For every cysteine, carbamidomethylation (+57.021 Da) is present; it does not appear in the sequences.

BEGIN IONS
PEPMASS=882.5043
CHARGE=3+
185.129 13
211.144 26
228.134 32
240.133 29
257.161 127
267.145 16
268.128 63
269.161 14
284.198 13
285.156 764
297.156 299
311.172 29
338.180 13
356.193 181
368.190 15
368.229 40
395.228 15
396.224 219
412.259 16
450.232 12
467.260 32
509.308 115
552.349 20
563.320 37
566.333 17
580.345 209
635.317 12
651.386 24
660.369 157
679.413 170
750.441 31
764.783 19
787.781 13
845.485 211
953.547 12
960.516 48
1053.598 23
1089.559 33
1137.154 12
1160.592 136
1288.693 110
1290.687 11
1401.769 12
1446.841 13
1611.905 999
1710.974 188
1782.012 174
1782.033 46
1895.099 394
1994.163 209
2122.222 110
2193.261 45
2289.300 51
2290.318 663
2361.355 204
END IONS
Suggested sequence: NGLAPAQVIAVPLIKAEDGKPISSTR - 0.99
PTMs: none; Share of listed intensity explained: 91%; Backbone bonds with an ion: 18 of 25; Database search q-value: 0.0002; Species: Nitrososphaera viennensis; Residues the ladder does not order: N1-L3, P12-L13, G19-K20, S23-R26
Fragment assignments: 185.13 = int LA | 211.14 = int PL | 228.13 = int QV | 240.13 = int APA | 257.16 = a3 | 267.15 = b3-H2O | 268.13 = b3-NH3 | 284.20 = int VIA | 285.16 = b3 | 297.16 = int PAQ | 338.18 = b4-H2O | 356.19 = b4 | 368.19 = int APAQ | 396.22 = int PAQV | 412.26 = int AQVI | 450.23 = y4 | 509.31 = int PAQVI | 563.32 = y5 | 580.35 = int PAQVIA | 635.32 = b7-NH3 | 660.37 = y6 | 845.49 = y8 | 960.52 = y9 | 1089.56 = y10 | 1137.15 = y22-NH3 2+ | 1160.59 = y11 | 1288.69 = y12 | 1401.77 = y13 | 1611.91 = y15 | 1710.97 = y16 | 1782.01 = y17 | 1895.10 = y18 | 1994.16 = y19 | 2122.22 = y20 | 2193.26 = y21 | 2290.32 = y22 | 2361.36 = y23

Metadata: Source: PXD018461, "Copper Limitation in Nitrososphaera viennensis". Sample from Nitrososphaera viennensis EN76. Cleavage enzyme: trypsin. Instrument used: Q Exactive Plus. Where isotope peaks gave a fragment's charge, it was converted to its singly charged m/z.